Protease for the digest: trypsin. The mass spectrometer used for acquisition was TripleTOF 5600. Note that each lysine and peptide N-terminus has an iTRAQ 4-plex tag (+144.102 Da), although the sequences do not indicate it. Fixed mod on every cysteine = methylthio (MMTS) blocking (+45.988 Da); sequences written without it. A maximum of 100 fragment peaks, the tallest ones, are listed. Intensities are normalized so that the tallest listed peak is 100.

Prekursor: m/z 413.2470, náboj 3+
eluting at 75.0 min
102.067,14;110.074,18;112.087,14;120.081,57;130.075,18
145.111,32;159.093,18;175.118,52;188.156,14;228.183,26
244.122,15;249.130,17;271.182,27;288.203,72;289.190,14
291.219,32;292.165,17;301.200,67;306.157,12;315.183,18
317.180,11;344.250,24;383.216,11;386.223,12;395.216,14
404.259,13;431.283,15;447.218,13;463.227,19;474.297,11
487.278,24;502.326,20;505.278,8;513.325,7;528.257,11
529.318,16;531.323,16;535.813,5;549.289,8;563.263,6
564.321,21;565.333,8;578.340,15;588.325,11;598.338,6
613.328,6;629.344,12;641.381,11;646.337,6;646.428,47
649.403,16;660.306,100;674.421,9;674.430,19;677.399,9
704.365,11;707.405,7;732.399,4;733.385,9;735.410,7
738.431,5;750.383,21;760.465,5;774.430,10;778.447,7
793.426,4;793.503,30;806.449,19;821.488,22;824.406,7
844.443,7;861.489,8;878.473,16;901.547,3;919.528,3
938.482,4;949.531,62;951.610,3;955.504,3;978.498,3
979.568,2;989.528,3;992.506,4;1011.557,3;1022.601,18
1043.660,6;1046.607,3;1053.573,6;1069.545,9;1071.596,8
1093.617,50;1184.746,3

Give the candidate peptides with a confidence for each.
AKWFEIR
Assignment confidence: 99%

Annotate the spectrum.
112.087: imm(R-NH3)
120.081: imm(F)
145.111: cleaved tag
159.093: imm(W)
175.118: y1
288.203: y2
564.321: y4
646.428: a3
674.421: b3
750.383: y5
821.488: b4
1022.601: y6
1046.607: b6-NH3

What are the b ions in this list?
b3 and b4.